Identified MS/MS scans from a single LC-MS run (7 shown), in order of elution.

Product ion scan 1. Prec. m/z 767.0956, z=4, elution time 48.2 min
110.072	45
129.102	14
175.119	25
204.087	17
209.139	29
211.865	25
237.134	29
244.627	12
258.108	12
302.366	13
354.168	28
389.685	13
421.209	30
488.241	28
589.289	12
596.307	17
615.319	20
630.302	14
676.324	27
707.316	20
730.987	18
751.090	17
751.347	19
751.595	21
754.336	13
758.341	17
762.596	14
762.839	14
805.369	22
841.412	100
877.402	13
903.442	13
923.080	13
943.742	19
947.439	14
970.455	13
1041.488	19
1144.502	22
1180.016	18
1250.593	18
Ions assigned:
mz,ion
175.119,y1 +R
488.241,y4 +PTD
244.627,y4^2+
589.289,y5 +T
676.324,y6 +S
805.369,y7 +E
947.439,y9 +AA
1144.502,y22^2+
1180.016,y23^2+ +A
943.742,y27^3+
237.134,b2 +HV
354.168,b6^2+
389.685,b7^2+ +A
754.336,b22^3+
209.139,a2
751.090,precursor-CH4SO^4+
762.596,precursor-H2O^4+
762.839,precursor-NH3^4+
258.108,int DAA
110.072,Imm-H
751.347,precursor-CH4SO^4+ M+1
751.595,precursor-CH4SO^4+ M+2
Top candidate: HVM[Oxidation]SVHASGDASHTARDEVDAAESTPTDR (prob. 0.90)

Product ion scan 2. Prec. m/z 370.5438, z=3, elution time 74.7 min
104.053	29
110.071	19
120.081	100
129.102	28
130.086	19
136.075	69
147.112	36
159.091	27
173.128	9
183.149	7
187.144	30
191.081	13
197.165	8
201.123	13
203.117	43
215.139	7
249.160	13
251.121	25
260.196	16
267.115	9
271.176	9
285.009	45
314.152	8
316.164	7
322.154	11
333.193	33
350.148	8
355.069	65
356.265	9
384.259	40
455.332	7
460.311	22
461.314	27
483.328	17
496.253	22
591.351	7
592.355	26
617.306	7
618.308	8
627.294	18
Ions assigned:
mz,ion
147.112,y1 +K
333.193,y2 +W
496.253,y3 +Y
627.294,y4 +M
314.152,y4^2+
271.176,b3 +KAA
384.259,b4 +L
483.328,b5 +V
129.102,y1-H2O
130.086,y1-NH3
316.164,y2-NH3
356.265,a4
455.332,a5
104.053,Imm-M
136.075,Imm-Y
159.091,Imm-W
Top candidate: KAALVMYWK (prob. 0.99)

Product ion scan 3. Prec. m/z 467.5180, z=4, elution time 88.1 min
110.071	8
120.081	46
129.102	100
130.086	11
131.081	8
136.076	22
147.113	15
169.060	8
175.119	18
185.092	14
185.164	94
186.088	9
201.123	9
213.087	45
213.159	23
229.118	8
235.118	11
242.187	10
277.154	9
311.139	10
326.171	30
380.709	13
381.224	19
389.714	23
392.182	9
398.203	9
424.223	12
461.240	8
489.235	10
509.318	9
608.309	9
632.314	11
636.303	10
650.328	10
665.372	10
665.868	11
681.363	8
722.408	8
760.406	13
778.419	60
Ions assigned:
mz,ion
147.113,y1 +K
381.224,y3 +PH
509.318,y4 +K
681.363,y6 +GD
778.419,y7 +P
389.714,y7^2+
665.372,y11^2+
213.159,b2 +LV
129.102,y1-H2O
130.086,y1-NH3
760.406,y7-H2O
380.709,y7-H2O^2+
185.164,a2
185.092,int PD-CO
201.123,int DL-CO
213.087,int PD
229.118,int DL
235.118,int PH
242.187,int LK
277.154,int LY
311.139,int YF
326.171,int PDL
392.182,int DLY
398.203,int KPGD
424.223,int LYF
489.235,int PDLY
632.314,int PGDKPH
636.303,int PDLYF
110.071,Imm-H
120.081,Imm-F
136.076,Imm-Y
665.868,y11^2+ M+1
Top candidate: LVPDLYFLKPGDKPHK (prob. 0.90)

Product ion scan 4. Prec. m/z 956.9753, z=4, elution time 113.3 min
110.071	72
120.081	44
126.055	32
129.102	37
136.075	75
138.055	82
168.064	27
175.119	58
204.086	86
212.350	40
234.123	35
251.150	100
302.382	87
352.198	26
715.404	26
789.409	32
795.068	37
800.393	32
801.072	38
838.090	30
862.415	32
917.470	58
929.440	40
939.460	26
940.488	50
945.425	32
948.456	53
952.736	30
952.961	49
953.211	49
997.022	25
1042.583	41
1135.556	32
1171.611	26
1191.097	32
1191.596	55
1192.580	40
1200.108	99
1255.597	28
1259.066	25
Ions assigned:
mz,ion
175.119,y1 +R
715.404,y6
1042.583,y9 +DLV
1171.611,y10 +E
862.415,y15^2+
940.488,y17^2+ +GV
997.022,y18^2+ +L
1200.108,y22^2+
800.393,y22^3+
251.150,b2 +LH
352.198,b3 +T
1135.556,b10
1259.066,b23^2+
1191.097,y22-H2O^2+
1191.596,y22-NH3^2+
1255.597,y23-NH3^2+
952.736,precursor-NH3^4+
110.071,Imm-H
120.081,Imm-F
136.075,Imm-Y
Top candidate: LHTNGNQELQYQPGDHLGVFPGNHEDLVNALIER (prob. 0.90)

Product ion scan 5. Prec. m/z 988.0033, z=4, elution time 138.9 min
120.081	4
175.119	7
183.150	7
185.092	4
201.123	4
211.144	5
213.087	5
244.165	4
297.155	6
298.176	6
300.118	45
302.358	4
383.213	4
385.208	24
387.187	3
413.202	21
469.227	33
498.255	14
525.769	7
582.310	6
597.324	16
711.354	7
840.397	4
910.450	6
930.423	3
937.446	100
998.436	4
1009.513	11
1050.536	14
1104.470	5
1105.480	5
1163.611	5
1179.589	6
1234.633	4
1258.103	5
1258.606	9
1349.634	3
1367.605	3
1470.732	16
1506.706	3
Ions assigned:
mz,ion
175.119,y1 +R
383.213,y3 +AH
582.310,y5 +AQ
711.354,y6 +E
840.397,y7 +E
937.446,y8 +P
469.227,y8^2+
1050.536,y9 +L
525.769,y9^2+
1163.611,y10 +L
1470.732,y26^2+
1179.589,y32^3+
185.092,b2 +SP
300.118,b3 +D
413.202,b4 +I
910.450,b9
1009.513,b10 +V
1258.103,b23^2+
385.208,a4
183.150,int IP-CO
201.123,int LS
211.144,int IP
213.087,int PD
298.176,int PLS
387.187,int SAEV
498.255,int PLSAE
597.324,int PLSAEV
1258.606,b23^2+ M+1
Top candidate: SPDIPLSAEVPTEENLSLHIQEDLSALLPEEAQAHR (prob. 0.90)

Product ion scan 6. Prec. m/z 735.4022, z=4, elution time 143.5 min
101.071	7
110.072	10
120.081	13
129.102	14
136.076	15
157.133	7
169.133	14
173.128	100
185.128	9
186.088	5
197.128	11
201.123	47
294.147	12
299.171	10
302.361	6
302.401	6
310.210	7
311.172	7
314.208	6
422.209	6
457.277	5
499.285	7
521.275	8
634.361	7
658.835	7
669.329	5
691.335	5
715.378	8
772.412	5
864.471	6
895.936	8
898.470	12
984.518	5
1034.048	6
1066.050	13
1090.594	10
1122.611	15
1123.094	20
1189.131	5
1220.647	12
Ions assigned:
mz,ion
294.147,y2 +M[Oxidation]K
422.209,y3 +Q
521.275,y4 +V
634.361,y5 +I
898.470,y7 +YT
984.518,y16^2+
1066.050,y17^2+ +Y
1122.611,y18^2+ +L
1220.647,y20^2+ +PV
201.123,b2 +TV
314.208,b3 +I
499.285,b5 +AN
129.102,y1-H2O
457.277,y4-CH4SO
1034.048,y17-CH4SO^2+
1090.594,y18-CH4SO^2+
173.128,a2
157.133,int IA-CO
169.133,int PV-CO
185.128,int IA
186.088,int AN
197.128,int PV
299.171,int IAN
310.210,int PVL
311.172,int NPV
101.071,Imm-Q
110.072,Imm-H
136.076,Imm-Y
1123.094,y18^2+ M+1
Top candidate: TVIANPVLYLNNHIHDILYTIVQM[Oxidation]K (prob. 0.90)

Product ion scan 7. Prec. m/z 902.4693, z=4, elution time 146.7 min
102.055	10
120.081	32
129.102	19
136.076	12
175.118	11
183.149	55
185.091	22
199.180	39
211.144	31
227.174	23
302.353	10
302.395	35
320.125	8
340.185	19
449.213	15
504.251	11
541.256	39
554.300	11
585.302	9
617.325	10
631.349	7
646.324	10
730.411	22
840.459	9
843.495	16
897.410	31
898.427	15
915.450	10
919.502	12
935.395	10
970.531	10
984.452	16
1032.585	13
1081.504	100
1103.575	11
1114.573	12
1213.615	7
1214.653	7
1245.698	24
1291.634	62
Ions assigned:
mz,ion
554.300,y4
897.410,y7 +PMD
449.213,y7^2+
984.452,y8 +S
1081.504,y9 +P
541.256,y9^2+
1291.634,y11 +PL
646.324,y11^2+
227.174,b2 +LI
617.325,b6
730.411,b7 +L
843.495,b8 +L
1103.575,b10 +ME
129.102,y1-H2O
199.180,a2
183.149,int PL-CO
185.091,int PS
211.144,int PL
320.125,int FGD
340.185,int EPL
631.349,int PLEKY
102.055,Imm-E
120.081,Imm-F
136.076,Imm-Y
898.427,y7 M+1
Top candidate: LIFGDALLMEPLEKYPLESGVPLPSPMDLMYK (prob. 0.90)

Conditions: Organisms in this study: Mus musculus and Rattus norvegicus. The sample: material: brain membrane fraction; treatment: none (input membranes); method: Q Exactive HF-X, HCD top25. Proteins were proteolysed with trypsin. Fragmentation type: HCD.